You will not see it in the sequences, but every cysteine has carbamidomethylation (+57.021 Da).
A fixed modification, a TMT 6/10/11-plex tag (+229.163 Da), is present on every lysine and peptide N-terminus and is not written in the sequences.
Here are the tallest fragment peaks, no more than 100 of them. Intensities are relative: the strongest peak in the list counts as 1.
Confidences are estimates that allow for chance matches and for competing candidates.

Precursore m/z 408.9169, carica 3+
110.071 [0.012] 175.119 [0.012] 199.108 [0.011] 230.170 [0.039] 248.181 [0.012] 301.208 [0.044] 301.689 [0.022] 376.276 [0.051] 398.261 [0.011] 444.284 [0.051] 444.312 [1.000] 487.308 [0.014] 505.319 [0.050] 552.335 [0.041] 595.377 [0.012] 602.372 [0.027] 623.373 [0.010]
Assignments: 376.276 -> y1 | 505.319 -> y2 | 602.372 -> y3 | 301.689 -> y3^2 | 301.208 -> b1 | 398.261 -> b2 | 552.335 -> b4 | 623.373 -> b5 | 487.308 -> y2-H2O | 595.377 -> a5 | 230.170 -> whole tag
Candidate: APPGAPEK
Assignment confidence: 99%
Modifications: only the fixed ones
Molecular formula: C50[13C]8H95N11[15N]2O15
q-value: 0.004
Source protein: Synaptophysin (Syp, P07825)
Residues: 230-237
Precursor neutral mass: 1223.729 Da
Order taken from the database: P3-G4

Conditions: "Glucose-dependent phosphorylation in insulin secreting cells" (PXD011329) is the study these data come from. Species: Rattus norvegicus. RIPA lysis, TCEP reduction, iodoacetamide alkylation, methanol/chloroform precipitation, trypsin/LysC digestion, TMT10plex labelling and pooling, TiO2 phosphopeptide enrichment; nano RP-LC MS/MS on an LTQ Orbitrap Elite with C18 PepMap columns. Experimental condition: strain: INS-1E; material: cell lysate; medium: Krebs-Ringer bicarbonate HEPES buffer; multiplexed conditions: high glucose 16.7 mM and low glucose 2.5 mM at 5, 30 and 60 min. For digestion, trypsin was used. These spectra were measured on LTQ Orbitrap Elite.